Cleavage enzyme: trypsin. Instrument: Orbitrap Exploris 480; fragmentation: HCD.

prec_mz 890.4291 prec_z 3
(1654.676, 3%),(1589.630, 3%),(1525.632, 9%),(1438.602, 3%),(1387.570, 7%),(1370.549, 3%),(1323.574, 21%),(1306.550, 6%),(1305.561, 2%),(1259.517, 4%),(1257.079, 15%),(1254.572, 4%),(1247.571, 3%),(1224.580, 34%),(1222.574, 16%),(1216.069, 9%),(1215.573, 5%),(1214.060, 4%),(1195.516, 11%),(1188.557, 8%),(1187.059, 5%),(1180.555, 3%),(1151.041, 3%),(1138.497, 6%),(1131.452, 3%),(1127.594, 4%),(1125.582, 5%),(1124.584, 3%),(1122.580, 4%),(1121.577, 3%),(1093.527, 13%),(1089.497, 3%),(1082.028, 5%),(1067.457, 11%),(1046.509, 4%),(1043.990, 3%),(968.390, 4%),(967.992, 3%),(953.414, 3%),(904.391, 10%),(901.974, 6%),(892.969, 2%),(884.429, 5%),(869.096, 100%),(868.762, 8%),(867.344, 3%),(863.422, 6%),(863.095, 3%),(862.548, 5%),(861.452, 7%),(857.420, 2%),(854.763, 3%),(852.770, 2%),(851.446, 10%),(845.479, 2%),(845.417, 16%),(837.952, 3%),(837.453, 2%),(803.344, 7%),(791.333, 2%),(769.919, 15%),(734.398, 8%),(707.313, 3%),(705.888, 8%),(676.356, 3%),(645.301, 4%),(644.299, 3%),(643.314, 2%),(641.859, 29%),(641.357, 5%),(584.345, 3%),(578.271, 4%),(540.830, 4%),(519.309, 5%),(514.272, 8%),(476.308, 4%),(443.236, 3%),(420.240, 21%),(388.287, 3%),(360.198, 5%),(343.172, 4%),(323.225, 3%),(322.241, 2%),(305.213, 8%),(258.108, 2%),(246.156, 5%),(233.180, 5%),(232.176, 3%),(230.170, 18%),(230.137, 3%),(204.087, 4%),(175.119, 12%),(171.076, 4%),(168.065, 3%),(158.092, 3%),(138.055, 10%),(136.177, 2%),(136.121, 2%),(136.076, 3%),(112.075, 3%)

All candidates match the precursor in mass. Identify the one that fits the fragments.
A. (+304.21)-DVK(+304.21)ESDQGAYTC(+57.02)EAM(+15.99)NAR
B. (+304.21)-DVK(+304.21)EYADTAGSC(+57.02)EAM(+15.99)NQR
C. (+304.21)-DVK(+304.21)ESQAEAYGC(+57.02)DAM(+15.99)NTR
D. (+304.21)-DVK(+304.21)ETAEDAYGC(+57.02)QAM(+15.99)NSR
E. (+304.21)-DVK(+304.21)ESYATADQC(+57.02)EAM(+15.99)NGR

A fits best. Matched b and y ions by option: 24 for A, 6 for B, 7 for C, 6 for D and 7 for E.

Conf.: confident, 99%
Peaks accounted for:
136.076 immonium Y
158.092 y(1)-NH3
175.119 y(1)
246.156 y(2)
305.213 cleaved tag
343.172 y(3)-NH3
360.198 y(3)
420.240 b(1)
443.236 y(4)-CH4SO
476.308 b(3)++
514.272 y(5)-CH4SO
519.309 b(2)
540.830 b(4)++
578.271 y(5)
584.345 b(5)++
641.859 b(6)++
643.314 y(6)-CH4SO
705.888 b(7)++
707.313 y(6)
734.398 b(8)++
769.919 b(9)++
803.344 y(7)-CH4SO
851.446 b(10)++
867.344 y(7)
869.096 parent-CH4SO+++
884.429 parent-H2O+++
892.969 b(11)-H2O++
901.974 b(11)++
904.391 y(8)-CH4SO
968.390 y(8)
1046.509 b(13)++
1067.457 y(9)-CH4SO
1082.028 b(14)++
1131.452 y(9)
1138.497 y(10)-CH4SO
1195.516 y(11)-CH4SO
1259.517 y(11)
1323.574 y(12)-CH4SO
1370.549 y(12)-NH3
1387.570 y(12)
1438.602 y(13)-CH4SO
1525.632 y(14)-CH4SO
1589.630 y(14)
1654.676 y(15)-CH4SO